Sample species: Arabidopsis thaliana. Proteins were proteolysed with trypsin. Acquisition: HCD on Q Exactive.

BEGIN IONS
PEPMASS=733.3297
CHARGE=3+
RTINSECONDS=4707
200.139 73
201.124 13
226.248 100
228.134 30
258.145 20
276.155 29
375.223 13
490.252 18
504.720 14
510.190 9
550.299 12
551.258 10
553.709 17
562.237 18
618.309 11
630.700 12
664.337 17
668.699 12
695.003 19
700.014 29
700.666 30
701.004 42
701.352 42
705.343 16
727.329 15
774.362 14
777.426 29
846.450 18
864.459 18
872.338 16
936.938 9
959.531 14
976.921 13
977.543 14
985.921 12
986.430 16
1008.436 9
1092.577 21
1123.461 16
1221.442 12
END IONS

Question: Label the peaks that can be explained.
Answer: [(200.139, "a2"), (201.124, "internal LS"), (228.134, "b2"), (258.145, "y2-H2O"), (276.155, "y2"), (375.223, "y3"), (490.252, "y4"), (504.720, "y9-H3PO4²⁺"), (510.190, "y8²⁺"), (551.258, "b5"), (553.709, "y9²⁺"), (562.237, "y10-H3PO4²⁺"), (618.309, "y5"), (664.337, "b6"), (700.666, "parent-H3PO4³⁺"), (701.004, "parent-H3PO4³⁺ isotope"), (705.343, "y6"), (727.329, "parent-H2O³⁺"), (774.362, "y7-H3PO4"), (777.426, "b7"), (846.450, "b8-H2O"), (864.459, "b8"), (872.338, "y7"), (936.938, "y17-H3PO4²⁺"), (959.531, "b9-H2O"), (976.921, "y17-H2O²⁺"), (977.543, "b9"), (985.921, "y17²⁺"), (986.430, "y17²⁺ isotope"), (1008.436, "y9-H3PO4"), (1092.577, "b10"), (1123.461, "y10-H3PO4"), (1221.442, "y10")]

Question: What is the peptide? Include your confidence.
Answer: NLEGHLLSLDSM(ox)S(ph)SQDVEK
Est. probability: 90%
Runners-up: NLEGHLLSLDSM(ox)SS(ph)QDVEK (5%)
Positional isomers that this scan does not fully resolve.

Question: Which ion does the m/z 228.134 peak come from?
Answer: The ion b2 gives the peak at m/z 228.134; it corresponds to the first 2 residues (NL), charge 1+.

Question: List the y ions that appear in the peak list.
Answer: y2, y3, y4, y5, y6, y7, y8, y9, y10 and y17.

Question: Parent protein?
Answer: (thale cress) hypothetical protein (AT9943_LOCUS11890, A0A7G2ESJ9), residues 1337 to 1355; number of other genes with the same peptide: 5.

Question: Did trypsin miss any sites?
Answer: It has none.